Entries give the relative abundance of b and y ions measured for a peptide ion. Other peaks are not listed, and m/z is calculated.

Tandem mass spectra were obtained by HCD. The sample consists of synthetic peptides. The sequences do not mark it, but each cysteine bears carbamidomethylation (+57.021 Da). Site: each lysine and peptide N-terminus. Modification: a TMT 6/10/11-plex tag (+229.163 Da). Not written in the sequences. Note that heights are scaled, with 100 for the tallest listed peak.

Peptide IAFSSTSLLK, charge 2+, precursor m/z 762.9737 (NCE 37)
Mz:343.254 | I:100.00 | id:b1,
Mz:376.276 | I:98.00 | id:y1,
Mz:414.291 | I:91.02 | id:b2,
Mz:489.360 | I:52.00 | id:y2,
Mz:561.360 | I:46.00 | id:b3,
Mz:602.444 | I:24.00 | id:y3,
Mz:648.392 | I:30.00 | id:b4,
Mz:689.476 | I:31.01 | id:y4,
Mz:735.424 | I:21.00 | id:b5,
Mz:790.524 | I:23.00 | id:y5,
Mz:836.472 | I:18.99 | id:b6,
Mz:877.556 | I:28.00 | id:y6,
Mz:923.504 | I:37.01 | id:b7,
Mz:964.588 | I:42.99 | id:y7,
Mz:1036.588 | I:28.00 | id:b8,
Mz:1111.656 | I:36.01 | id:y8,
Mz:1149.672 | I:23.00 | id:b9,
Mz:1182.693 | I:58.98 | id:y9

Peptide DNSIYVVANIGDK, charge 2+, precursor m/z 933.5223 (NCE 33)
Mz:345.197 | I:16.00 | id:b1,
Mz:376.276 | I:100.00 | id:y1,
Mz:459.240 | I:14.00 | id:b2,
Mz:546.272 | I:30.00 | id:b3,
Mz:548.324 | I:37.99 | id:y3,
Mz:659.356 | I:50.00 | id:b4,
Mz:661.408 | I:18.01 | id:y4,
Mz:775.451 | I:25.00 | id:y5,
Mz:822.419 | I:56.01 | id:b5,
Mz:846.488 | I:47.00 | id:y6,
Mz:921.488 | I:54.98 | id:b6,
Mz:945.557 | I:34.01 | id:y7,
Mz:1020.556 | I:37.01 | id:b7,
Mz:1044.625 | I:18.99 | id:y8,
Mz:1091.593 | I:20.00 | id:b8,
Mz:1205.636 | I:17.00 | id:b9,
Mz:1207.688 | I:33.01 | id:y9

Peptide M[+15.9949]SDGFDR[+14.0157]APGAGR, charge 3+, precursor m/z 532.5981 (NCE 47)
Mz:175.119 | I:47.00 | id:y1,
Mz:229.130 | I:17.00 | id:y5²⁺,
Mz:232.140 | I:7.00 | id:y2,
Mz:264.648 | I:2.00 | id:y6²⁺,
Mz:303.178 | I:5.00 | id:y3,
Mz:349.706 | I:54.98 | id:y7²⁺,
Mz:360.199 | I:27.00 | id:y4,
Mz:377.206 | I:4.00 | id:b1,
Mz:407.220 | I:5.00 | id:y8²⁺,
Mz:457.252 | I:100.00 | id:y5,
Mz:480.754 | I:7.00 | id:y9²⁺,
Mz:509.265 | I:74.02 | id:y10²⁺,
Mz:528.289 | I:49.00 | id:y6,
Mz:566.778 | I:22.00 | id:y11²⁺,
Mz:579.265 | I:3.00 | id:b3,
Mz:610.294 | I:12.00 | id:y12²⁺,
Mz:636.286 | I:4.00 | id:b4

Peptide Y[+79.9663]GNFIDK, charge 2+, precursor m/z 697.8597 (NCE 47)
Mz:376.276 | I:100.00 | id:y1,
Mz:473.200 | I:33.01 | id:b1,
Mz:491.303 | I:24.00 | id:y2,
Mz:530.221 | I:14.00 | id:b2,
Mz:604.387 | I:8.00 | id:y3,
Mz:644.264 | I:43.99 | id:b3,
Mz:751.455 | I:4.00 | id:y4,
Mz:791.333 | I:14.00 | id:b4,
Mz:904.417 | I:3.00 | id:b5,
Mz:1019.444 | I:5.00 | id:b6

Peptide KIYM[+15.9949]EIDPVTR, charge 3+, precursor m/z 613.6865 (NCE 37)
Mz:175.119 | I:12.00 | id:y1,
Mz:276.167 | I:2.00 | id:y2,
Mz:294.218 | I:7.00 | id:b1²⁺,
Mz:350.760 | I:8.00 | id:b2²⁺,
Mz:432.291 | I:11.00 | id:b3²⁺,
Mz:472.288 | I:100.00 | id:y4,
Mz:505.809 | I:2.00 | id:b4²⁺,
Mz:570.330 | I:5.00 | id:b5²⁺,
Mz:587.315 | I:2.00 | id:y5,
Mz:587.428 | I:3.00 | id:b1,
Mz:626.872 | I:2.00 | id:b6²⁺,
Mz:684.386 | I:22.00 | id:b7²⁺,
Mz:700.399 | I:2.00 | id:y6,
Mz:732.912 | I:1.00 | id:b8²⁺,
Mz:782.446 | I:1.00 | id:b9²⁺,
Mz:829.441 | I:3.00 | id:y7,
Mz:863.576 | I:1.00 | id:b3

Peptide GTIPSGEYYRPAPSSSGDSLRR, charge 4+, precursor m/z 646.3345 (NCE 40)
Mz:166.114 | I:2.00 | id:y2²⁺,
Mz:175.119 | I:85.01 | id:y1,
Mz:222.656 | I:3.00 | id:y3²⁺,
Mz:266.172 | I:79.98 | id:y4²⁺,
Mz:287.192 | I:12.00 | id:b1,
Mz:331.220 | I:5.00 | id:y2,
Mz:352.196 | I:4.00 | id:y6²⁺,
Mz:388.239 | I:77.98 | id:b2,
Mz:395.712 | I:4.00 | id:y7²⁺,
Mz:439.228 | I:4.00 | id:y8²⁺,
Mz:501.323 | I:100.00 | id:b3,
Mz:531.270 | I:20.00 | id:y10²⁺,
Mz:566.789 | I:8.00 | id:y11²⁺,
Mz:571.289 | I:10.00 | id:y15³⁺,
Mz:615.315 | I:26.00 | id:y12²⁺,
Mz:677.354 | I:12.00 | id:b10²⁺,
Mz:685.408 | I:10.00 | id:b5,
Mz:694.672 | I:8.00 | id:y19³⁺,
Mz:703.385 | I:5.00 | id:y6,
Mz:742.430 | I:15.00 | id:b6,
Mz:761.399 | I:13.00 | id:b12²⁺,
Mz:856.429 | I:6.00 | id:y15²⁺,
Mz:871.472 | I:33.01 | id:b7,
Mz:949.461 | I:5.00 | id:y17²⁺,
Mz:992.977 | I:4.00 | id:y18²⁺,
Mz:1026.497 | I:12.00 | id:b18²⁺,
Mz:1041.504 | I:8.00 | id:y19²⁺,
Mz:1197.599 | I:4.00 | id:b9

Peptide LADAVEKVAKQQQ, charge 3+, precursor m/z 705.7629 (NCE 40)
Mz:147.076 | I:2.00 | id:y1,
Mz:343.254 | I:52.98 | id:b1,
Mz:414.291 | I:24.00 | id:b2,
Mz:529.318 | I:100.00 | id:b3,
Mz:593.366 | I:28.00 | id:b7²⁺,
Mz:600.355 | I:32.01 | id:b4,
Mz:642.900 | I:18.01 | id:b8²⁺,
Mz:644.411 | I:16.00 | id:y7²⁺,
Mz:678.419 | I:16.00 | id:b9²⁺,
Mz:699.424 | I:23.00 | id:b5,
Mz:708.932 | I:7.00 | id:y8²⁺,
Mz:758.467 | I:3.00 | id:y9²⁺,
Mz:760.451 | I:21.00 | id:y4,
Mz:793.985 | I:24.00 | id:y10²⁺,
Mz:828.466 | I:18.01 | id:b6,
Mz:831.489 | I:28.00 | id:y5,
Mz:851.499 | I:9.00 | id:y11²⁺,
Mz:857.048 | I:3.00 | id:b10²⁺,
Mz:887.017 | I:11.00 | id:y12²⁺,
Mz:930.557 | I:14.00 | id:y6,
Mz:1185.724 | I:4.00 | id:b7,
Mz:1284.793 | I:3.00 | id:b8,
Mz:1287.815 | I:2.00 | id:y7,
Mz:1355.830 | I:2.00 | id:b9,
Mz:1416.858 | I:3.00 | id:y8

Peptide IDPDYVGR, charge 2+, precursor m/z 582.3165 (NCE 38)
Mz:175.119 | I:18.01 | id:y1,
Mz:232.140 | I:4.00 | id:y2,
Mz:331.209 | I:2.00 | id:y3,
Mz:343.254 | I:12.00 | id:b1,
Mz:458.281 | I:83.01 | id:b2,
Mz:494.272 | I:56.98 | id:y4,
Mz:609.299 | I:2.00 | id:y5,
Mz:670.361 | I:40.99 | id:b4,
Mz:706.352 | I:100.00 | id:y6,
Mz:821.379 | I:5.00 | id:y7,
Mz:833.424 | I:15.00 | id:b5,
Mz:932.493 | I:3.00 | id:b6,
Mz:989.514 | I:3.00 | id:b7

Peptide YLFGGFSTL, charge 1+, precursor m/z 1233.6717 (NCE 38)
Mz:233.150 | I:1.00 | id:y2,
Mz:393.234 | I:100.00 | id:b1,
Mz:506.318 | I:60.01 | id:b2,
Mz:653.386 | I:21.00 | id:b3,
Mz:710.407 | I:17.00 | id:b4,
Mz:767.429 | I:18.99 | id:b5,
Mz:914.497 | I:7.00 | id:b6,
Mz:1001.529 | I:4.00 | id:b7